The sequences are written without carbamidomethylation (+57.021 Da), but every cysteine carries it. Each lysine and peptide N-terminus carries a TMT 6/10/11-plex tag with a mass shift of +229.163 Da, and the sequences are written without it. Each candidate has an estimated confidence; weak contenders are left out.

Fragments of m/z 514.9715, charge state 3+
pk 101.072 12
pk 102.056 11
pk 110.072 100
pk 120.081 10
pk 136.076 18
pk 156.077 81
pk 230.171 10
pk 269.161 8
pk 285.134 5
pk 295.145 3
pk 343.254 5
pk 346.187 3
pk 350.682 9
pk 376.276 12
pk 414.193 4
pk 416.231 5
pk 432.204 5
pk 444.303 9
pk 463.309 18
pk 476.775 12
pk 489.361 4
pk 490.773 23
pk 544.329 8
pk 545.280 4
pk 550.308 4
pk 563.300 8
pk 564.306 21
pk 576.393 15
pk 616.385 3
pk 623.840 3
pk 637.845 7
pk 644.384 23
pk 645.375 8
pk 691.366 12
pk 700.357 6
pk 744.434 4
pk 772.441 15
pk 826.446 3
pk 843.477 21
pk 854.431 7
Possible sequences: {"ASVGM(ox)YLISK": "99%"}
PTMs: oxidation on M5; Molecular formula: C64[13C]8H121N13[15N]2O19S; Matched intensity: 18%; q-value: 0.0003; From protein: Asparagine synthetase [glutamine-hydrolyzing] (Asns, P49088); Position in protein: 341-350; Protein's organism: Rattus norvegicus; Observed mass: 1541.893 Da
Labelled peaks:
136.076 → immonium Y
463.309 → y2
576.393 → y3
376.276 → y1
691.366 → b5
230.171 → cleaved tag
544.329 → b4
854.431 → b6

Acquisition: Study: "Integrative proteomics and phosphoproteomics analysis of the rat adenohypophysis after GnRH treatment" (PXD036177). Sample from Rattus norvegicus. Sample conditions: material: adenohypophysis; multiplexed conditions: negative control and GnRH (gonadorelin) treated. For digestion, trypsin was used. Acquisition: HCD on Q Exactive HF.